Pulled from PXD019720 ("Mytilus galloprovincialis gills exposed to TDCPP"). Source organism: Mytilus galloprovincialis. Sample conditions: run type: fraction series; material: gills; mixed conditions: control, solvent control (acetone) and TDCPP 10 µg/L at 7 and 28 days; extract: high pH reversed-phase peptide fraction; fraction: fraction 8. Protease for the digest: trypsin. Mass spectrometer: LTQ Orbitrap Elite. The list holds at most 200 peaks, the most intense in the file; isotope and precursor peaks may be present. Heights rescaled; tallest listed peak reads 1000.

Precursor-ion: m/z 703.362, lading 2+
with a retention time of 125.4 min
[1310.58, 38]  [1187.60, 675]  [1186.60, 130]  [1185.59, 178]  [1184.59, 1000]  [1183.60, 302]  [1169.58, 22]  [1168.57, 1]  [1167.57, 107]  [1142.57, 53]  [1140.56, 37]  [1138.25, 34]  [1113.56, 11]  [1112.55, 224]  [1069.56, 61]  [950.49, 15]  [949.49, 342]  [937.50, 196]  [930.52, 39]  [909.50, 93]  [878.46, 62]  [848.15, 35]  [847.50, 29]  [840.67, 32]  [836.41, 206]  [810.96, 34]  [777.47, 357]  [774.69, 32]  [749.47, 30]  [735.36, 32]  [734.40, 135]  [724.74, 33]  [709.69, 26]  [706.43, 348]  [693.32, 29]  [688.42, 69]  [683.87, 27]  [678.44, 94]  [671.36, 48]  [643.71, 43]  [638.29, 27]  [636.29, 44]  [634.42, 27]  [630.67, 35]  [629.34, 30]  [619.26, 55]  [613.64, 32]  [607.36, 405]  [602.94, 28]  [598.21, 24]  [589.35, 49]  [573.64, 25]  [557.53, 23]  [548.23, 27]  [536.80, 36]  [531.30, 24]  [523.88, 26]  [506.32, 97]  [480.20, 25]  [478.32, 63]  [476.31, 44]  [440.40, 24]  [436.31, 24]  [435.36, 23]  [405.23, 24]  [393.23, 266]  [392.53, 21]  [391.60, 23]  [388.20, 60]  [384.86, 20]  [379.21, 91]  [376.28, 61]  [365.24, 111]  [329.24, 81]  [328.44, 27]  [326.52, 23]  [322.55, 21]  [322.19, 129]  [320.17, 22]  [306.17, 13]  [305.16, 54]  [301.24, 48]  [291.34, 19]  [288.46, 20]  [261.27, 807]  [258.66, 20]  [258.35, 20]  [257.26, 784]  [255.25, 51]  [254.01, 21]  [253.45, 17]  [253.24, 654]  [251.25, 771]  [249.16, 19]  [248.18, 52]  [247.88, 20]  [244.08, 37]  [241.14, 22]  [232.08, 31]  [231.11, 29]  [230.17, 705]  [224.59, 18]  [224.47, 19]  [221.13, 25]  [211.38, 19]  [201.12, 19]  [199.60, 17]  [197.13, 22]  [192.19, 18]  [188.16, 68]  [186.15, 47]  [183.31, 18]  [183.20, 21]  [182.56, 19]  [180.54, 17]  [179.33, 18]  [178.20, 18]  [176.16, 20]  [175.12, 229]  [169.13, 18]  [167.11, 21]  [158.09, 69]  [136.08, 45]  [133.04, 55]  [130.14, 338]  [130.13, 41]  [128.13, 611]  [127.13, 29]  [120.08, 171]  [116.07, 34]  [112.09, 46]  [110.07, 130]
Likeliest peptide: (+229.16)-YLTVAC(+57.02)M(+15.99)FR (very high)
Monoisotopic mass: 1404.7097 Da
Bonds covered: 8 of 8
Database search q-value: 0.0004
Observed mass: 1404.709 Da
Stretches of unproven order: none
Peaks accounted for: immonium R-NH3 at 112.09 | immonium F at 120.08 | tag reporter at 127.13 | tag reporter at 128.13 | tag reporter at 130.13 | tag reporter at 130.14 | immonium C(cam) at 133.04 | immonium Y at 136.08 | y1-NH3 at 158.09 | y1 at 175.12 | intact tag at 230.17 | y2-NH3 at 305.16 | y2-NH3+i at 306.17 | y2 at 322.19 | a1 at 365.24 | b1 at 393.23 | y3-CH4SO at 405.23 | a2 at 478.32 | b2 at 506.32 | b3-H2O at 589.35 | b3 at 607.36 | y5-CH4SO at 636.29 | p-CH4SO^2 at 671.36 | a4 at 678.44 | b4-H2O at 688.42 | b4 at 706.43 | y6-CH4SO at 735.36 | a5 at 749.47 | b5 at 777.47 | y7-CH4SO at 836.41 | a6 at 909.50 | b6 at 937.50 | y8-CH4SO at 949.49 | y8-CH4SO+i at 950.49